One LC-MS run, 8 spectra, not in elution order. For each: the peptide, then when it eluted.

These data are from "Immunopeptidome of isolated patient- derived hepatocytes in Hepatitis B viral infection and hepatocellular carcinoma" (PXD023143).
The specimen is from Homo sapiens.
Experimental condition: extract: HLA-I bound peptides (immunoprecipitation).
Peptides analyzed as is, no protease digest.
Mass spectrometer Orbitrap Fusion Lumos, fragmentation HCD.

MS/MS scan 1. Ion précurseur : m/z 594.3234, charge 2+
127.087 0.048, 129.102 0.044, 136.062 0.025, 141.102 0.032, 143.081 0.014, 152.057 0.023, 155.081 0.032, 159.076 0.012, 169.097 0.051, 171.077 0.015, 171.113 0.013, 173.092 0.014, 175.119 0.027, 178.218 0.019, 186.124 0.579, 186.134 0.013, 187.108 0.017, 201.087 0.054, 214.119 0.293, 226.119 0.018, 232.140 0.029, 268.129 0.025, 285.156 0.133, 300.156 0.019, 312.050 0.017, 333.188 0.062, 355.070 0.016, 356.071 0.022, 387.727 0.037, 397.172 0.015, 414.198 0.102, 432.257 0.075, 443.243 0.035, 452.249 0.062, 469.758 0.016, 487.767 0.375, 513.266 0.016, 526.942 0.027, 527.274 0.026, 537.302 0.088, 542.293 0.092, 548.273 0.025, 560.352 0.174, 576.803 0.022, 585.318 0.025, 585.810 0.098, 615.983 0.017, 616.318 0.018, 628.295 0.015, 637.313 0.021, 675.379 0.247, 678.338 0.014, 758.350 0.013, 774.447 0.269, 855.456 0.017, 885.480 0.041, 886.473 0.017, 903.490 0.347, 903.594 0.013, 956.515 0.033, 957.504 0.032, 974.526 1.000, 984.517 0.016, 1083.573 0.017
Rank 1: NVAEVDKVTGR (confidence 99%)
Labelled peaks: 175.119 y1, 232.140 y2, 333.188 y3, 432.257 y4, 560.352 y5, 675.379 y6, 774.447 y7, 387.727 y7^2+, 903.490 y8, 452.249 y8^2+, 974.526 y9, 487.767 y9^2+, 537.302 y10^2+, 214.119 b2, 285.156 b3, 414.198 b4, 513.266 b5, 628.295 b6, 855.456 b8, 885.480 y8-H2O, 443.243 y8-H2O^2+, 957.504 y9-NH3, 268.129 b3-NH3, 397.172 b4-NH3, 186.124 a2, 585.318 precursor-H2O^2+, 585.810 precursor-NH3^2+, 159.076 int TG, 171.113 int VA, 173.092 int AE-CO, 201.087 int AE, 300.156 int VAE
Eluted at 33.7 min

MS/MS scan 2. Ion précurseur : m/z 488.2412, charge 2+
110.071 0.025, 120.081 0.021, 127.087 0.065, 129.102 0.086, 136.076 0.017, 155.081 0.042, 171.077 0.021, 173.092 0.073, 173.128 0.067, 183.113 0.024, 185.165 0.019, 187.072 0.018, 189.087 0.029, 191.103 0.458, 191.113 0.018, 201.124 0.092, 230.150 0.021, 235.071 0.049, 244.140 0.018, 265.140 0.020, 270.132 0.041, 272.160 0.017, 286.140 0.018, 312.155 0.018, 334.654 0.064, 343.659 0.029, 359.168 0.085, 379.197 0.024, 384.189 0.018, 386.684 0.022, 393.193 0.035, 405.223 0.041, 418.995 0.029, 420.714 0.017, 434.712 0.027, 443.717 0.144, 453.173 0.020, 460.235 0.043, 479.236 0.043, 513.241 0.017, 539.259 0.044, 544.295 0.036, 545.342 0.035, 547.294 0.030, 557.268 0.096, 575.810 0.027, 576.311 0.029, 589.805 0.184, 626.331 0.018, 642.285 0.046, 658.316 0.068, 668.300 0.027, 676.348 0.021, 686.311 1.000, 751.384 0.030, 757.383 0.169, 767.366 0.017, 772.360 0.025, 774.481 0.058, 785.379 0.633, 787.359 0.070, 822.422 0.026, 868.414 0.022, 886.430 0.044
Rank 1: SRDPTEVTA (confidence 99%)
Labelled peaks: 191.103 y2, 244.140 b2, 359.168 b3, 557.268 b5, 686.311 b6, 343.659 b6^2+, 785.379 b7, 393.193 b7^2+, 886.430 b8, 443.717 b8^2+, 173.092 y2-H2O, 272.160 y3-H2O, 539.259 b5-H2O, 270.132 b5-H2O^2+, 668.300 b6-H2O, 334.654 b6-H2O^2+, 767.366 b7-H2O, 384.189 b7-H2O^2+, 868.414 b8-H2O, 434.712 b8-H2O^2+, 658.316 a6, 757.383 a7, 479.236 precursor-H2O^2+, 173.128 int VT-CO, 183.113 int VT-H2O, 201.124 int VT
Eluted at 28.7 min

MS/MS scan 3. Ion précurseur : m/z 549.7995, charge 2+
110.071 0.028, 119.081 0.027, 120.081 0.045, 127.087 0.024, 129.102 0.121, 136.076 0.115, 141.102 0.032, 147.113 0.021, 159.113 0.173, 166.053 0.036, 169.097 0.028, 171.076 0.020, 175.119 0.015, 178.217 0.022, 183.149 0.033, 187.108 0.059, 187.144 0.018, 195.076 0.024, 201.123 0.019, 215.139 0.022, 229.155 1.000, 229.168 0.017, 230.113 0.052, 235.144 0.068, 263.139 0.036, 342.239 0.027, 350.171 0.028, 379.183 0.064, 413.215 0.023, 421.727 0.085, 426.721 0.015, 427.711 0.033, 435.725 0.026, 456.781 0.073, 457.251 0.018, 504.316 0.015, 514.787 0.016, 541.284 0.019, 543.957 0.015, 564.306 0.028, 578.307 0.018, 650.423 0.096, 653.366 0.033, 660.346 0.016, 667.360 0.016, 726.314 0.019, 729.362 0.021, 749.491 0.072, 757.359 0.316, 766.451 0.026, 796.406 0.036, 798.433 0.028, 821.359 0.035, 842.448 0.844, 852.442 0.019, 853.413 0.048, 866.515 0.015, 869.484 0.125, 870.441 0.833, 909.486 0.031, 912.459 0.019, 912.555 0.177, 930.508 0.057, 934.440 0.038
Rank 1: TQAREGNLPL (confidence 99%)
Labelled peaks: 229.155 y2, 342.239 y3, 869.484 y8, 230.113 b2, 457.251 b4, 757.359 b7, 379.183 b7^2+, 870.441 b8, 435.725 b8^2+, 853.413 b8-NH3, 426.721 b8-H2O^2+, 729.362 a7, 842.448 a8, 541.284 precursor-NH3^2+
Probable co-eluting peptide: SVYVYKVLK [z=2] - 147.113 y1, 187.108 b2, 350.171 b3, 650.423 y5, 749.491 y6, 912.555 y7
Eluted at 48.5 min

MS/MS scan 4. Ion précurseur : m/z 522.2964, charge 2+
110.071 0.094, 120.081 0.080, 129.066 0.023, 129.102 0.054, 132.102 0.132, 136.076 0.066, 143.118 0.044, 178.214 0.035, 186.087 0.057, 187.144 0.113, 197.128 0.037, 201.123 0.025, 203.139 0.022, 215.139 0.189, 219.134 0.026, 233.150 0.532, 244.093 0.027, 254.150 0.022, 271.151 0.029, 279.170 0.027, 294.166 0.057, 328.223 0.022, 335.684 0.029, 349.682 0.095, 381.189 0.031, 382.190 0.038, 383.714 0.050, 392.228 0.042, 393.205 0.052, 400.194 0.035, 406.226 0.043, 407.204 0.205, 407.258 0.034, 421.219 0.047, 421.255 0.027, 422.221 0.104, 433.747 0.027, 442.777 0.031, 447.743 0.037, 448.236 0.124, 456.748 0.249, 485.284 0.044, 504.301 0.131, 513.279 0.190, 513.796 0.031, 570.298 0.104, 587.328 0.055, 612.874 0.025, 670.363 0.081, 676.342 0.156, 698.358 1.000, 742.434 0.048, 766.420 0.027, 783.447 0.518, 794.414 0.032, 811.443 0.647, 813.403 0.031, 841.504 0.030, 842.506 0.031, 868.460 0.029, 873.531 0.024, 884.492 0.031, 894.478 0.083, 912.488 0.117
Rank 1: NREIGQITL (confidence 99%)
Labelled peaks: 132.102 y1, 233.150 y2, 271.151 b2, 400.194 b3, 513.279 b4, 570.298 b5, 698.358 b6, 349.682 b6^2+, 811.443 b7, 406.226 b7^2+, 912.488 b8, 456.748 b8^2+, 215.139 y2-H2O, 328.223 y3-H2O, 794.414 b7-NH3, 894.478 b8-H2O, 447.743 b8-H2O^2+, 448.236 b8-NH3^2+, 485.284 a4, 670.363 a6, 783.447 a7, 884.492 a8, 186.087 int GQ
Eluted at 58.2 min

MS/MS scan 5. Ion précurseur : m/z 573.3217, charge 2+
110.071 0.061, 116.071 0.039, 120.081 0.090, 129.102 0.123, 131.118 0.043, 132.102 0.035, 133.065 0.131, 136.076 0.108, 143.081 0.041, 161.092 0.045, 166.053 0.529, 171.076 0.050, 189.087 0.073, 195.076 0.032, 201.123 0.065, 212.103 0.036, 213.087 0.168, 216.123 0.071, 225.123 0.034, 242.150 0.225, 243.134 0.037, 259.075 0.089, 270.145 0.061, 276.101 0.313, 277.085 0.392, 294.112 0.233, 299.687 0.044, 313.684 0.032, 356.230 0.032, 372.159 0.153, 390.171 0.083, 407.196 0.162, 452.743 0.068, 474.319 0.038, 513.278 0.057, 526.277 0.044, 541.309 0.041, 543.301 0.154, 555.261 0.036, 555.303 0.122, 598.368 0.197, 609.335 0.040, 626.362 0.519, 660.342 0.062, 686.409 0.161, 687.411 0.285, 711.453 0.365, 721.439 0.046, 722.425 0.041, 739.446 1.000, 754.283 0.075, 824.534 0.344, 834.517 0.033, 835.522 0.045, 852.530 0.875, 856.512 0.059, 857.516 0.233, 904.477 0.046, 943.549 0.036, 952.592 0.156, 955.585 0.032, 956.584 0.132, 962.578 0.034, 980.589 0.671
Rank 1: ERINLILQM[Oxidation] (confidence 98%)
Labelled peaks: 166.053 y1, 294.112 y2, 407.196 y3, 513.278 b4, 626.362 b5, 313.684 b5^2+, 739.446 b6, 852.530 b7, 980.589 b8, 276.101 y2-H2O, 277.085 y2-NH3, 390.171 y3-NH3, 609.335 b5-NH3, 721.439 b6-H2O, 722.425 b6-NH3, 834.517 b7-H2O, 962.578 b8-H2O, 598.368 a5, 711.453 a6, 824.534 a7, 952.592 a8, 242.150 int LQ
Eluted at 62.3 min

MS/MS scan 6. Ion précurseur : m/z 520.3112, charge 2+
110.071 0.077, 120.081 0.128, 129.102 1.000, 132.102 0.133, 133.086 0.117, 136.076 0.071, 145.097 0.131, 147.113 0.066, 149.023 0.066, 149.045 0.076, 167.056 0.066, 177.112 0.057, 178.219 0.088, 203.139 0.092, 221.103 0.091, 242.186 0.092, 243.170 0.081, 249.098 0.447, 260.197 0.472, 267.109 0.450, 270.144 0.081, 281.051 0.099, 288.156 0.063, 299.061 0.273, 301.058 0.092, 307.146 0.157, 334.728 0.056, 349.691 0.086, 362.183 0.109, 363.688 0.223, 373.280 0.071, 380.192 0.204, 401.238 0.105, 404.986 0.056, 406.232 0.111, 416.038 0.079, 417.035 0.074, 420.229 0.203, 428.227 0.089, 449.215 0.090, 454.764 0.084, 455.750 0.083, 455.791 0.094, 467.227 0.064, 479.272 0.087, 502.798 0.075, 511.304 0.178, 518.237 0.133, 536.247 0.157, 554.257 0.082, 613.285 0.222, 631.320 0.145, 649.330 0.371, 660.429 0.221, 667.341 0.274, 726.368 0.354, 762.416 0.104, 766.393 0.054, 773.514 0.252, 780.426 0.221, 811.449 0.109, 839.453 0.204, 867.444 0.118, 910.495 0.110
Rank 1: EHISSLIKL (confidence 99%)
Labelled peaks: 132.102 y1, 260.197 y2, 373.280 y3, 660.429 y6, 773.514 y7, 455.791 y8^2+, 267.109 b2, 380.192 b3, 467.227 b4, 554.257 b5, 667.341 b6, 780.426 b7, 454.764 b8^2+, 242.186 y2-H2O, 243.170 y2-NH3, 249.098 b2-H2O, 362.183 b3-H2O, 449.215 b4-H2O, 536.247 b5-H2O, 649.330 b6-H2O, 762.416 b7-H2O, 511.304 precursor-H2O^2+, 270.144 int ISS-H2O, 288.156 int ISS, 401.238 int ISSL, 110.071 imm H
Eluted at 60.3 min

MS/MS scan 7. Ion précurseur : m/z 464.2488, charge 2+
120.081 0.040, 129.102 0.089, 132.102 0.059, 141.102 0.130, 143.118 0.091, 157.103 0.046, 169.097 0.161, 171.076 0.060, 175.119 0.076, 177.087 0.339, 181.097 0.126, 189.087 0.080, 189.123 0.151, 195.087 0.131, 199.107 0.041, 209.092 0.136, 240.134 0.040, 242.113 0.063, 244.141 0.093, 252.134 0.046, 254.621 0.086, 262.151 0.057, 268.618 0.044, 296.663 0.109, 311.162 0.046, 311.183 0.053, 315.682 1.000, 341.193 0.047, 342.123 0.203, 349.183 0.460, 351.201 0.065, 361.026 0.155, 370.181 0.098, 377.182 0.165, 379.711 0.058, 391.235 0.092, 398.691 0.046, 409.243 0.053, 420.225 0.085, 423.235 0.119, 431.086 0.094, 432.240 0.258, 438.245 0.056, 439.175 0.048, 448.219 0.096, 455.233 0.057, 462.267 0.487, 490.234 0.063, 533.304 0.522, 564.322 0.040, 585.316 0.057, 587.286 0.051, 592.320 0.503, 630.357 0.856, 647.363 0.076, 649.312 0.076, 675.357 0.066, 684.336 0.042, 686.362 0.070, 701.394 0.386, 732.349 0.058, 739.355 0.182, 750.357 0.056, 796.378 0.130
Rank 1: EPAPALSSR (confidence 99%)
Labelled peaks: 175.119 y1, 262.151 y2, 349.183 y3, 462.267 y4, 533.304 y5, 630.357 y6, 315.682 y6^2+, 701.394 y7, 351.201 y7^2+, 244.141 y2-H2O, 209.092 b2-H2O, 377.182 b4-H2O, 448.219 b5-H2O, 199.107 a2, 141.102 int PA-CO, 169.097 int PA, 240.134 int APA
Eluted at 32.0 min

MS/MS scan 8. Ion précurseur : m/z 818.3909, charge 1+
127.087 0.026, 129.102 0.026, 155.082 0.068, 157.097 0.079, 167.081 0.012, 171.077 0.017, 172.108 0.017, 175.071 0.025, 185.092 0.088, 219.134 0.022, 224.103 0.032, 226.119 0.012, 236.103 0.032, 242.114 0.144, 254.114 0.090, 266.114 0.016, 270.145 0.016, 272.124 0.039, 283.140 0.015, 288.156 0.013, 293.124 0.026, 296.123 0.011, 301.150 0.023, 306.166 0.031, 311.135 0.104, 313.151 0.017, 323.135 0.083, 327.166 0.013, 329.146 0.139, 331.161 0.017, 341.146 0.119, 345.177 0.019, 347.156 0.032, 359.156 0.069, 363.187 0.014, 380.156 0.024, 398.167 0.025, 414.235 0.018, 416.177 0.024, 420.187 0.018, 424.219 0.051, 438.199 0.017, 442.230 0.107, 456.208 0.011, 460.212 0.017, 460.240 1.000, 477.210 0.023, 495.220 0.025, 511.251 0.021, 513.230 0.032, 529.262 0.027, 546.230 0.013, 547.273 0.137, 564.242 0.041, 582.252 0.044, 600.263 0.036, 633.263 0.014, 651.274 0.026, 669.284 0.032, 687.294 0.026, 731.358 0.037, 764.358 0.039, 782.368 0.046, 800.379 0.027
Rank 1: SPSSPGSSL (confidence 95%) or SSPSPGSSL (confidence 5%)
Labelled peaks, assuming the first: 219.134 y2, 306.166 y3, 363.187 y4, 460.240 y5, 547.273 y6, 731.358 y8, 185.092 b2, 272.124 b3, 359.156 b4, 456.208 b5, 513.230 b6, 600.263 b7, 687.294 b8, 288.156 y3-H2O, 345.177 y4-H2O, 442.230 y5-H2O, 529.262 y6-H2O, 341.146 b4-H2O, 438.199 b5-H2O, 495.220 b6-H2O, 582.252 b7-H2O, 669.284 b8-H2O, 157.097 a2, 331.161 a4, 800.379 precursor-H2O, 127.087 int PG-CO, 155.082 int PG, 175.071 int SS, 224.103 int SPG-H2O, 242.114 int SPG, 329.146 int SSPG
Eluted at 37.9 min